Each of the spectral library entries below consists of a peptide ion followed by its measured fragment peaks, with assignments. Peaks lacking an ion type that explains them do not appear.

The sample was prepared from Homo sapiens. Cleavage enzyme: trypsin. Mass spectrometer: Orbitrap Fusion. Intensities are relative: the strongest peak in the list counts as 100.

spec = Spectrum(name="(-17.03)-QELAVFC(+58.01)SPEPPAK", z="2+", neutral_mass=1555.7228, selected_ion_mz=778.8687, masses=[120.0811,147.1132,315.2050,326.1724,354.1682,394.2486,412.2582,425.2061,496.2812,524.2750,638.3584,725.3884,886.4027,1033.4749,1132.5436], heights=[10,7,7,14,95,5,83,100,10,24,22,17,31,80,18], annotation=["imm F","y1+","y3+","a3+","b3+","y4-H2O+","y4+","b4+","a5+","b5+","y6+","y7+","y8+","y9+","y10+"])
Confidence: firm

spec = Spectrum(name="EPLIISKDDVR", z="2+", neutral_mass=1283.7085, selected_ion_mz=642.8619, masses=[175.1194,183.1494,199.1086,201.1248,211.1454,227.1033,340.1891,425.2792,453.2737,719.3751,832.4587,945.5435,1058.6334], heights=[14,15,27,9,21,28,73,17,42,100,97,75,21], annotation=["y1+","internal-PL-CO","a2+","internal-IS","internal-PL","b2+","b3+","a4+","b4+","y6+","y7+","y8+","y9+"])
Confidence: firm

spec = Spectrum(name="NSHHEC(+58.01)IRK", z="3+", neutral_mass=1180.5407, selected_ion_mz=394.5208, masses=[110.0714,112.0874,129.1023,130.0866,147.1128,286.1890,303.2159,344.6784,416.3015,422.2143,490.7444,577.3188,688.3516,706.3610,843.4222], heights=[100,5,40,15,22,9,16,11,16,41,7,32,11,39,35], annotation=["imm H","imm R-NH3","y1-H2O+","y1-NH3+","y1+","y2-NH3+","y2+","y5-H2O++","y3+","y6++","y7++","y4+","y5-H2O+","y5+","y6+"])
Confidence: firm

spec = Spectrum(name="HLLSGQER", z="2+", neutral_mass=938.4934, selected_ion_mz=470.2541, masses=[110.0712,112.0870,145.0616,158.0931,175.1189,223.1555,251.1508,304.1643,346.2249,489.2429,576.2775,671.3516,672.3411,689.3627,802.4469], heights=[62,4,2,2,19,54,45,3,14,6,27,3,5,100,48], annotation=["imm H","imm R-NH3","internal-SG","y1-NH3+","y1+","a2+","b2+","y2+","b3-H2O+","y4+","y5+","y6-H2O+","y6-NH3+","y6+","y7+"])
Confidence: firm